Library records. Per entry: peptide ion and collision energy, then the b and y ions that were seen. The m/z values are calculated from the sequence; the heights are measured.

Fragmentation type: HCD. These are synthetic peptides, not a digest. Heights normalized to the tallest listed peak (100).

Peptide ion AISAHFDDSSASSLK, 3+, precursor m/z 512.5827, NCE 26
147.113	2	y1
185.128	12	b2
347.229	1	y3
434.261	3	y4
505.298	4	y5
592.330	4	y6
597.275	23	y11 2+
632.794	4	y12 2+
676.310	100	y13 2+
679.362	3	y7
732.852	7	y14 2+
794.389	2	y8
909.416	4	y9
1056.484	8	y10

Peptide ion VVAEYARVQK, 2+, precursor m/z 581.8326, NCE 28
147.113	6	y1
199.144	36	b2
270.181	11	b3
275.171	2	y2
374.240	2	y3
382.724	1	y6 2+
399.224	5	b4
447.246	5	y7 2+
482.764	40	y8 2+
530.341	4	y4
532.298	23	y9 2+
601.378	13	y5
764.441	26	y6
789.425	3	b7
888.494	5	b8
893.484	22	y7
964.521	100	y8
1016.552	8	b9
1063.589	5	y9

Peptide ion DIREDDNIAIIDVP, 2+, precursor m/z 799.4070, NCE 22
116.071	24	y1
215.139	8	y2
229.118	4	b2
330.166	2	y3
385.219	1	b3
443.250	6	y4
486.225	6	b8 2+
521.744	38	b9 2+
578.286	100	b10 2+
629.289	4	b5
634.828	47	b11 2+
692.341	63	b12 2+
744.316	2	b6
858.359	3	b7
971.443	18	b8
1042.480	39	b9
1155.564	29	b10
1268.648	7	b11
1383.675	19	b12
1482.743	11	b13

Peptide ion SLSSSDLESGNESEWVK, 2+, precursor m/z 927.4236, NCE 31
147.113	38	y1
201.123	53	b2
246.181	13	y2
288.155	15	b3
432.261	32	y3
462.219	5	b5
561.303	13	y4
577.246	5	b6
648.335	28	y5
777.378	17	y6
891.421	9	y7
948.442	44	y8
1035.474	100	y9
1164.517	73	y10
1277.601	30	y11
1392.628	23	y12
1479.660	18	y13
1566.692	8	y14
1653.724	5	y15

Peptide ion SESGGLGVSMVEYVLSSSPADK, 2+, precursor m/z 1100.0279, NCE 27
217.082	7	b2
262.140	5	y2
418.157	6	b5
430.230	41	y4
517.262	17	y5
531.241	15	b6
588.262	13	b7
604.294	19	y6
687.331	27	b8
691.326	43	y7
774.363	9	b9
804.410	48	y8
903.478	19	y9
1004.472	5	b11
1066.542	25	y10
1133.514	6	b12
1195.584	47	y11
1294.652	33	y12
1296.578	5	b13
1395.646	5	b14
1425.693	29	y13
1508.730	4	b15
1512.725	100	y14
1611.793	16	y15
1668.815	56	y16
1781.899	4	y17

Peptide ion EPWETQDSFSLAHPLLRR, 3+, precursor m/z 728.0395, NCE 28
175.119	4	y1
327.724	5	y5 2+
396.254	3	y6 2+
431.772	2	y7 2+
531.830	4	y9 2+
605.364	5	y10 2+
648.880	22	y11 2+
706.394	30	y12 2+
770.423	43	y13 2+
820.947	100	y14 2+
885.468	42	y15 2+
978.508	32	y16 2+

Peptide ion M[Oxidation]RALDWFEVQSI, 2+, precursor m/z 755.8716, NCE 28
132.102	16	y1
219.134	30	y2
304.144	5	b2
347.193	20	y3
395.189	5	b6 2+
468.723	22	b7 2+
533.245	70	b8 2+
582.779	22	b9 2+
603.292	23	b5
690.324	23	b11 2+
789.371	35	b6
936.440	32	b7
1065.482	100	b8
1164.551	62	b9
1292.609	25	b10

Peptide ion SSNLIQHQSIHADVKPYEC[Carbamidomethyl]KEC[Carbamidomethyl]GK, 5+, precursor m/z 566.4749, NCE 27
147.113	17	y1
175.071	100	b2
261.116	4	y6 3+
289.114	25	b3
364.165	8	y3
391.170	29	y6 2+
402.198	25	b4
466.557	25	y11 3+
493.208	8	y4
528.578	8	y13 3+
574.264	29	y14 3+
585.750	67	y9 2+
611.959	8	y15 3+
640.970	17	y16 3+
649.797	12	y10 2+
683.656	17	y17 3+
699.331	21	y11 2+
716.352	25	b13 2+
729.342	62	y18 3+
756.845	12	y12 2+
772.028	38	y19 3+
781.333	8	y6
792.363	29	y13 2+
809.723	54	y20 3+
847.418	8	y21 3+
860.893	12	y14 2+
910.376	4	y7
1170.492	12	y9

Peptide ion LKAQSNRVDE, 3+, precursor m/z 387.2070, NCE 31
148.060	100	y1
242.186	35	b2
263.087	36	y2
313.223	10	b3
399.733	31	b7 2+
424.199	3	y7 2+
449.267	4	b8 2+
506.780	29	b9 2+
518.257	25	y4
523.765	96	y9 2+
632.300	30	y5
719.332	37	y6
847.390	14	y7
918.428	20	y8